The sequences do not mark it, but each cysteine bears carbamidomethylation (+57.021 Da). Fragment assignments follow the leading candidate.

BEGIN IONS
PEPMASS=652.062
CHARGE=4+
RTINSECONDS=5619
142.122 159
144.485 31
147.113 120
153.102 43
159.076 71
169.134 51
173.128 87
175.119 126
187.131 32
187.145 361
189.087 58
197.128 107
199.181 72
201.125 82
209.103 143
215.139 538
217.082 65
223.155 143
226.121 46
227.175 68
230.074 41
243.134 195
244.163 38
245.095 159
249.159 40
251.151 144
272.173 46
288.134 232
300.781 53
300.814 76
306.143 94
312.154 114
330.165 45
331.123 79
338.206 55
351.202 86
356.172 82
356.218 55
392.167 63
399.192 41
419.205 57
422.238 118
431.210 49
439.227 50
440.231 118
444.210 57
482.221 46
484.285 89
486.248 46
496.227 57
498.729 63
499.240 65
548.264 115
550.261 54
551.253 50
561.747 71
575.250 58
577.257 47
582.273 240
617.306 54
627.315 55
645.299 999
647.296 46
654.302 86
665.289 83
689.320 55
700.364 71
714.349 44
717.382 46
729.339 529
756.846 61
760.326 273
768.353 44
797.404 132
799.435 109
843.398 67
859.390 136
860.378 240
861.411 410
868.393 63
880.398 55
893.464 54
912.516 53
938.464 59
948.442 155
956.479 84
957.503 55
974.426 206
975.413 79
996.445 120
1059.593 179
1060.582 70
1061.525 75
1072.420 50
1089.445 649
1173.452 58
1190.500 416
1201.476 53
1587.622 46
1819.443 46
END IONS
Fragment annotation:
ion	m/z
y1 +R	175.119
y3 +N(-17.03)F	419.205
y5 +PE	645.299
y6 +D	760.326
y7 +V	859.390
y8 +H	996.445
y8(2+)	498.729
y12(2+)	756.846
b2 +GT	159.076
b3 +F	306.143
b6 +AHL	627.315
b7 +S	714.349
b8 +E	843.398
b9 +L	956.479
b3-18	288.134
b5-18	496.227
b9-18	938.464
int. VDP	312.154
int. LSE	330.165
int. FAH	356.172
Candidate: GTFAHLSELHCDKLHVDPEN(-17.03)FR
Estimated probability: 0.70
Alternative assignments: nothing close
Neutral mass: 2604.219 Da

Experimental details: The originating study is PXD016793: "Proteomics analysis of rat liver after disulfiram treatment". The specimen is from Rattus norvegicus. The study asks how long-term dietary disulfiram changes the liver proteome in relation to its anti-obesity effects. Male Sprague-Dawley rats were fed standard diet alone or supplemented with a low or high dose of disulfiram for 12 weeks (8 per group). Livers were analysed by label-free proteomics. Sample conditions: strain: Sprague-Dawley; material: liver; treatment: disulfiram; dose: 100 mg/kg body weight; medium: standard diet; time: 12 weeks. Protease: trypsin. How were the spectra acquired? On Q Exactive, using HCD.